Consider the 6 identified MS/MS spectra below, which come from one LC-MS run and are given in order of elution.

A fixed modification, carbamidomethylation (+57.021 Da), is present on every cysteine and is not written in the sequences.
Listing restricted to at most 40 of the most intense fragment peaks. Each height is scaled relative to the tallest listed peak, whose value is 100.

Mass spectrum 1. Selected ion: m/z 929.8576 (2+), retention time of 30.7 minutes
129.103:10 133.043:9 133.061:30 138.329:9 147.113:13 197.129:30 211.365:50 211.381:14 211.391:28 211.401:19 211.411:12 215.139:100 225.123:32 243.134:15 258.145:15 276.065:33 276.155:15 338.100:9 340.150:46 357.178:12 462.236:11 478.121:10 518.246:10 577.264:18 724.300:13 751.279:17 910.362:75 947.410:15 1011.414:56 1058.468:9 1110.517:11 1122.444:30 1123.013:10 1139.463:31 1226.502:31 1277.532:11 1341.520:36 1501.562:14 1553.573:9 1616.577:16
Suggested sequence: EIDCN(+0.98)SQTGEM(+15.99)DWEK
Posterior probability: 99%
Could also be: nothing close
Mods: deamidation on N5 and oxidation on M11
Monoisotopic mass: 1857.7033 Da
Precursor error: -1.4 ppm
From protein: Serine/threonine-protein kinase B (spkB, P74297)
Protein positions: 248-262
Measured neutral mass: 1857.701 Da
Peak assignments:
y1 147.113
y2 276.155
y3 462.236
y4 577.264
y5 724.300
y7 910.362
y8 1011.414
y9 1139.463
y10 1226.502
y11 1341.520
y12 1501.562
y12^2+ 751.279
y13 1616.577
b2 243.134
y1-H2O 129.103
y2-H2O 258.145
y8-CH4SO 947.410
y9-NH3 1122.444
y11-CH4SO 1277.532
b2-H2O 225.123
b3-H2O 340.150
a2 215.139
internal-DC 276.065
internal-DCN(+0.98)S 478.121
Imm-C(cam) 133.043

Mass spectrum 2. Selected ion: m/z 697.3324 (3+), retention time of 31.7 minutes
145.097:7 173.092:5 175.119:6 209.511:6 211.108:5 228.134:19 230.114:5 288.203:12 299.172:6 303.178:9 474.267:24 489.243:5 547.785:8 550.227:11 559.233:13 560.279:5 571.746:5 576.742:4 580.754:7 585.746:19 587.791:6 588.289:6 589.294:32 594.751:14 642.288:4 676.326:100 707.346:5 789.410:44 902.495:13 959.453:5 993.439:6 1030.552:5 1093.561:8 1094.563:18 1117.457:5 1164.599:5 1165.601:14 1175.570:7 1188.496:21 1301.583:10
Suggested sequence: ATGTM(+15.99)GEHSATGALLSN(+0.98)GEIR
Posterior probability: 98%
Could also be: nothing close
Mods: oxidation on M5 and deamidation on N17
Monoisotopic mass: 2088.9746 Da
Precursor error: +0.4 ppm
From protein: D-3-phosphoglycerate dehydrogenase (serA, P73821)
Protein positions: 445-465
Measured neutral mass: 2088.975 Da
Peak assignments:
y1 175.119
y2 288.203
y4 474.267
y5 589.294
y6 676.326
y7 789.410
y8 902.495
y10 1030.552
y19^2+ 959.453
b2 173.092
b3 230.114
b12 1117.457
b12^2+ 559.233
b13 1188.496
b13^2+ 594.751
b14 1301.583
b12-H2O^2+ 550.227
b13-H2O^2+ 585.746
b14-H2O^2+ 642.288
a2 145.097

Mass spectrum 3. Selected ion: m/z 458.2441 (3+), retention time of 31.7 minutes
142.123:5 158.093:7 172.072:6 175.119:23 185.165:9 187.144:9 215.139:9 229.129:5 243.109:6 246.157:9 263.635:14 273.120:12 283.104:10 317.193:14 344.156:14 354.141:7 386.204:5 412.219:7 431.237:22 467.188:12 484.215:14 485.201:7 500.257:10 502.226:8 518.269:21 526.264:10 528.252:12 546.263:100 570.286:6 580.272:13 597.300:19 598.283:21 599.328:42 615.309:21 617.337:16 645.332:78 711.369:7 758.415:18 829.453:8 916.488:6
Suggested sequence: ITGNASAIVS(+27.99)NAAR
Posterior probability: 90%
Could also be: nothing close
Mods: formylation on S10
Monoisotopic mass: 1371.7106 Da
Precursor error: -0.1 ppm
From protein: C-phycocyanin beta subunit (cpcB, Q54714)
Protein positions: 44-57
Measured neutral mass: 1371.710 Da
Peak assignments:
y1 175.119
y2 246.157
y3 317.193
y4 431.237
y5 546.263
y6 645.332
y7 758.415
y8 829.453
y9 916.488
b2 215.139
b4 386.204
b7 615.309
y1-NH3 158.093
y2-NH3 229.129
y5-H2O 528.252
b6-H2O 526.264
b7-H2O 597.300
b7-NH3 598.283
b8-NH3 711.369
a2 187.144
internal-GN 172.072
internal-GNA 243.109
internal-TGN 273.120
internal-TGNA 344.156

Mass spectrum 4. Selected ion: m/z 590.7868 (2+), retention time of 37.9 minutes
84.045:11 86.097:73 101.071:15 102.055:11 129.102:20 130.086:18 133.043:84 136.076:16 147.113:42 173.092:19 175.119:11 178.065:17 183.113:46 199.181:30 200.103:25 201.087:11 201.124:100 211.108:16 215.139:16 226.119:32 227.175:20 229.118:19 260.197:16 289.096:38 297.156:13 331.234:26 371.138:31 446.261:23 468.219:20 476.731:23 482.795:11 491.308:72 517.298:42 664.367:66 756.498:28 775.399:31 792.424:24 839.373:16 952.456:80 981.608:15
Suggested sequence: EVCQFAN(+0.98)ALK
Posterior probability: 99%
Could also be: nothing close
Mods: deamidation on N7
Monoisotopic mass: 1179.5594 Da
Precursor error: -0.3 ppm
From protein: Acetyl-coenzyme A synthetase (acsA, Q55404)
Protein positions: 122-131
Measured neutral mass: 1179.559 Da
Peak assignments:
y1 147.113
y2 260.197
y3 331.234
y4 446.261
y5 517.298
y6 664.367
y7 792.424
y8 952.456
y8^2+ 476.731
b2 229.118
y1-H2O 129.102
y1-NH3 130.086
y7-NH3 775.399
y8-NH3^2+ 468.219
b2-H2O 211.108
b3-H2O 371.138
a1 102.055
a2 201.124
internal-CQ 289.096
Imm-E-H2O 84.045
Imm-L/I 86.097
Imm-Q 101.071
Imm-C(cam) 133.043

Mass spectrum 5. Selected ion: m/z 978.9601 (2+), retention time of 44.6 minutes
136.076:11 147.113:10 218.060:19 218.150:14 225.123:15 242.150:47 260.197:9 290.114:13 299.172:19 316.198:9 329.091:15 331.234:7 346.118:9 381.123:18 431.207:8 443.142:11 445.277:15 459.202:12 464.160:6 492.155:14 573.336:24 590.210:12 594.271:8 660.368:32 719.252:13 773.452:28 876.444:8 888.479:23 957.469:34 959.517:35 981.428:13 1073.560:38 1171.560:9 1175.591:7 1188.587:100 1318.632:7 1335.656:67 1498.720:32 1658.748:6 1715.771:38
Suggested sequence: LQGCYFN(+0.98)NADLSGANLAK
Posterior probability: 90%
Could also be: LQGCYFNN(+0.98)ADLSGANLAK, 5%
Same sequence; the site is what is uncertain.
Mods: deamidation on N7
Monoisotopic mass: 1955.9047 Da
Precursor error: +0.5 ppm
From protein: Sll0414 protein (sll0414, Q55112)
Protein positions: 61-78
Measured neutral mass: 1955.906 Da
Peak assignments for the first candidate:
y1 147.113
y2 218.150
y3 331.234
y4 445.277
y6 573.336
y7 660.368
y8 773.452
y9 888.479
y10 959.517
y11 1073.560
y12 1188.587
y13 1335.656
y14 1498.720
y15 1658.748
y16 1715.771
b2 242.150
b3 299.172
b4 459.202
y12-NH3 1171.560
y13-NH3 1318.632
b2-NH3 225.123
a4 431.207
internal-GC 218.060
internal-QGC 346.118
internal-GCY 381.123
Imm-Y 136.076

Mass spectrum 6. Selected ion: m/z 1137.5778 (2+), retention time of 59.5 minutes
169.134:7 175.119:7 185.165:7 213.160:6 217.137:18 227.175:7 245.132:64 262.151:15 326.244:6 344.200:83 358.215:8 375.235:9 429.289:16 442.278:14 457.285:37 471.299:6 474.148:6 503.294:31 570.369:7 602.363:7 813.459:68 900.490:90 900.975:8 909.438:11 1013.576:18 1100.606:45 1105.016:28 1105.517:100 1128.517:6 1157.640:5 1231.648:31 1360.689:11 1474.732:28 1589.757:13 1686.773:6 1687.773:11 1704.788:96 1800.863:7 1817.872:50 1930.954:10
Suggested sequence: LMVILN(+0.98)DNEMSISPNVGAISR
Posterior probability: 99%
Could also be: nothing close
Mods: deamidation on N6
Monoisotopic mass: 2273.1396 Da
Precursor error: +0.7 ppm
From protein: 1-deoxy-D-xylulose-5-phosphate synthase (dxs, P73067)
Protein positions: 167-187
Measured neutral mass: 2273.141 Da
Peak assignments:
y1 175.119
y2 262.151
y3 375.235
y5 503.294
y6 602.363
y8 813.459
y9 900.490
y10 1013.576
y11 1100.606
y12 1231.648
y13 1360.689
y14 1474.732
y15 1589.757
y16 1704.788
y17 1817.872
y17^2+ 909.438
y18 1930.954
b2 245.132
b3 344.200
b4 457.285
b5 570.369
y16-H2O 1686.773
y16-NH3 1687.773
a2 217.137
a4 429.289
internal-VI-CO 185.165
internal-VI 213.160
internal-IL 227.175
internal-VIL 326.244
internal-N(+0.98)DNE 474.148

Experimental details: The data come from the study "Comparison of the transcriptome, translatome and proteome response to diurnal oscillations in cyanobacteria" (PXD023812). Sample origin: Synechocystis sp. PCC 6803 substr. GT-I. Bead-beating lysis in 8 M urea/TEAB, DTT/CAA reduction-alkylation, Lys-C then trypsin digestion, C18 Sep-Pak cleanup; nanoLC on 50 cm C18 column, 90 min gradient, Q Exactive HF data-dependent Top 8 acquisition. Conditions of this sample: strain: PCC 6803 substrain GT-I; material: cells; medium: BG-11; setting: turbidostat photobioreactor, artificial day-night light regime, 7% CO2. Protein digestion was performed with trypsin. These are HCD spectra acquired on Q Exactive HF.